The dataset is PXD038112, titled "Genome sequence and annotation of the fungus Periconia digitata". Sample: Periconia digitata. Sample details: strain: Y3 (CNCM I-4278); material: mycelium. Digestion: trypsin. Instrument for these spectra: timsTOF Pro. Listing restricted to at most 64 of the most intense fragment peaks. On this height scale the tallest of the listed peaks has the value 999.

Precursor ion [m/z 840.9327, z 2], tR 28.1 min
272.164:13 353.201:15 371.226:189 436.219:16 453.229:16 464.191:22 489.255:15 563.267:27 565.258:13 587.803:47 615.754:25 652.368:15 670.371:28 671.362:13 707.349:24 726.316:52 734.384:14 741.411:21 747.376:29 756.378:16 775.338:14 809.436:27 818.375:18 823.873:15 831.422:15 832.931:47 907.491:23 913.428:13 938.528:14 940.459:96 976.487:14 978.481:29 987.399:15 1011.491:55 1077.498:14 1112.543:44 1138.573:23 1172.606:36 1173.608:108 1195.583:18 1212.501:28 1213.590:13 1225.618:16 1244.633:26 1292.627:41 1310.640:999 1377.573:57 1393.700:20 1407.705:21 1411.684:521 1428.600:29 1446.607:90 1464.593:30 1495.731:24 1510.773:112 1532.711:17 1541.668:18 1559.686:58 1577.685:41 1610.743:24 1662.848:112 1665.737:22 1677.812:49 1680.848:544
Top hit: AVVTPTTATLYVDDSK
Posterior probability: 0.99
Molecular formula: C74H121N17O27 | Monoisotopic mass: 1679.8618 Da | Share of listed intensity explained: 55% | Cleavages seen: 10 of 15 | Source protein: Probable Xaa-Pro aminopeptidase P (PDIGIT_LOCUS6331, A0A9W4UBJ9) | Specificity: one end was not made by the enzyme | Stretches of unproven order: A1-V2, T9-L10, D13-K16
Marked peaks: 464.19 y4 | 563.27 y5 | 726.32 y6 | 940.46 y8 | 1011.49 y9 | 1112.54 y10 | 1213.59 y11 | 1310.64 y12 | 1411.68 y13 | 1510.77 y14 | 371.23 b4 | 670.37 b7 | 741.41 b8 | 1195.58 y11-18 | 1292.63 y12-18 | 747.38 y14-17^2 | 652.37 b7-18